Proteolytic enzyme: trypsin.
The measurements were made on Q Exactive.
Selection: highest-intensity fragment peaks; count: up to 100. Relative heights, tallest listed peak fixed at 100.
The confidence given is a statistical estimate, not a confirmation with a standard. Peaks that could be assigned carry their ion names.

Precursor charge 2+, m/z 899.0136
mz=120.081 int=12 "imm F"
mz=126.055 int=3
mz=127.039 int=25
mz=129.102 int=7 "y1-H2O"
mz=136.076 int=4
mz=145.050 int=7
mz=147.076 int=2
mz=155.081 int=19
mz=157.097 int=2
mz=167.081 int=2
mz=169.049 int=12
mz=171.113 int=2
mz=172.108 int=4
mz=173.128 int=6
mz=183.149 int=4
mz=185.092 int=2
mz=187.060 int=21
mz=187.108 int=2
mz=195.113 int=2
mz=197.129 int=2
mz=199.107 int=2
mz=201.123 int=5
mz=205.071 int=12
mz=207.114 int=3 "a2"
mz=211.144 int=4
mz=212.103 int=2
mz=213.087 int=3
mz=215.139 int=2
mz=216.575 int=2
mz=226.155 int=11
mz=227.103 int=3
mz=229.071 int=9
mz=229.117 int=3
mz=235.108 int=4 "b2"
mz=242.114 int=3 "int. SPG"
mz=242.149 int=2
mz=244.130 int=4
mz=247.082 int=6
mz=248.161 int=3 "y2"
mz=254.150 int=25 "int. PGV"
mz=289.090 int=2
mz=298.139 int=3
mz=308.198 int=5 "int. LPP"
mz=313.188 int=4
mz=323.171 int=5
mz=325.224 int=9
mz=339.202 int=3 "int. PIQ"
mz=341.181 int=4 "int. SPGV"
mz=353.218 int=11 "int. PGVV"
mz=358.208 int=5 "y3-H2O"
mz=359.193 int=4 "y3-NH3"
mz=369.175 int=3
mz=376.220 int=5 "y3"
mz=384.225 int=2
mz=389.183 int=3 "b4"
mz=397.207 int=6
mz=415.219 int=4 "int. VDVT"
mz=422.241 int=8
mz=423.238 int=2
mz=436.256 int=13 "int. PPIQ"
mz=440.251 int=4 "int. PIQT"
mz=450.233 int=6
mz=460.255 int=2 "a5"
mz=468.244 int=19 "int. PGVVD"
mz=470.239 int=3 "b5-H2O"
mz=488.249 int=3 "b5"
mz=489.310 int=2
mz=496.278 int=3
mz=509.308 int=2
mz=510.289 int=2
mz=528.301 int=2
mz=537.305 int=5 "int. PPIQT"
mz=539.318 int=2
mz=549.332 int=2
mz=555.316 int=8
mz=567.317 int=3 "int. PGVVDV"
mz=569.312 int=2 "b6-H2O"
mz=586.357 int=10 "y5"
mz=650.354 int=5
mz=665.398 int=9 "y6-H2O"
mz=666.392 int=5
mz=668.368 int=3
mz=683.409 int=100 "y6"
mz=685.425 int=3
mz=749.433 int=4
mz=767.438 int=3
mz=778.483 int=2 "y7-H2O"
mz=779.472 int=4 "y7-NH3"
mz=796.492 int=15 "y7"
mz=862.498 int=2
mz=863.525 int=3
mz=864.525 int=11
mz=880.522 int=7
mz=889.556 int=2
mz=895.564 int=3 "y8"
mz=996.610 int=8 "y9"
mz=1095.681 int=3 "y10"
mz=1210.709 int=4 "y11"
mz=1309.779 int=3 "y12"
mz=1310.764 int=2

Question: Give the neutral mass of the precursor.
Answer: By the relation M = (m/z − 1.00728) × 2, M is 1796.013 Da.

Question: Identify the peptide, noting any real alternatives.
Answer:
1. FSPGVVDVTVLPPIQTK (confidence 99%)

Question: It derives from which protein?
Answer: 1-acyl-sn-glycerol-3-phosphate acyltransferase (AA0117_g5181, A0A177DJ57, Alternaria alternata), residues 239 to 255.